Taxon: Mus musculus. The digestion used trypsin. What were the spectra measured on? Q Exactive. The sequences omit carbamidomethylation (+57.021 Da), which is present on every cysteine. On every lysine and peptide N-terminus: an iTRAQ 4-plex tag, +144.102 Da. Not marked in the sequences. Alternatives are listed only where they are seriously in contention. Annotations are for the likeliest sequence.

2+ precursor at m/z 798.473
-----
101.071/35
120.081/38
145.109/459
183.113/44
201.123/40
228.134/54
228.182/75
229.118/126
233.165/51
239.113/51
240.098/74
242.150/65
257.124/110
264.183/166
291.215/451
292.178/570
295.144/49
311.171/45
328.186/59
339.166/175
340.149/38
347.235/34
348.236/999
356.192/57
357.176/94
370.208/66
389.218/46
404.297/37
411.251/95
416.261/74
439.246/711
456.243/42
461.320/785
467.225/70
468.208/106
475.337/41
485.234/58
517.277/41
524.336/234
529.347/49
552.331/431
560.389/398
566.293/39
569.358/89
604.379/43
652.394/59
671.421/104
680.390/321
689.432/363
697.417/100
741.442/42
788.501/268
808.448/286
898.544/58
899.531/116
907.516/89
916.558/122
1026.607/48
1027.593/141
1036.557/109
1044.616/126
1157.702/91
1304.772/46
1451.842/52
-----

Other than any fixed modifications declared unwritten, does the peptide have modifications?
No modification to report.

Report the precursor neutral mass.
By the relation M = (m/z − 1.00728) × 2, M is 1594.931 Da.

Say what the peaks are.
y_1 +K 291.215
y_2 +G 348.236
y_3 +L 461.320
y_4 +V 560.389
y_5 +E 689.432
y_6 +V 788.501
y_7 +Q 916.558
y_8 +Q 1044.616
y_9 +I 1157.702
y_10 +F 1304.772
b_1 +F 292.178
b_2 +F 439.246
b_3 +I 552.331
b_4 +Q 680.390
b_5 +Q 808.448
b_6 +V 907.516
b_7 +E 1036.557
y_5-H2O 671.421
y_7-H2O 898.544
y_7-NH3 899.531
y_8-H2O 1026.607
y_8-NH3 1027.593
a_1 264.183
a_2 411.251
a_3 524.336
a_4 652.394
int VE-CO 201.123
int QV 228.134
int VE 229.118
int IQ 242.150
int QQ 257.124
int VEV 328.186
int QVE-H2O 339.166
int QQV 356.192
int QVE 357.176
int IQQ 370.208
int FIQ 389.218
int QVEV 456.243
int QQVE 485.234
int FIQQ 517.277
imm(Q) 101.071
imm(F) 120.081
whole tag 145.109

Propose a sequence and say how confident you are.
FFIQQVEVLGK, confident, 99%

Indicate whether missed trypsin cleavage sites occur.
None present.

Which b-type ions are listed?
b1, b2, b3, b4, b5, b6 and b7.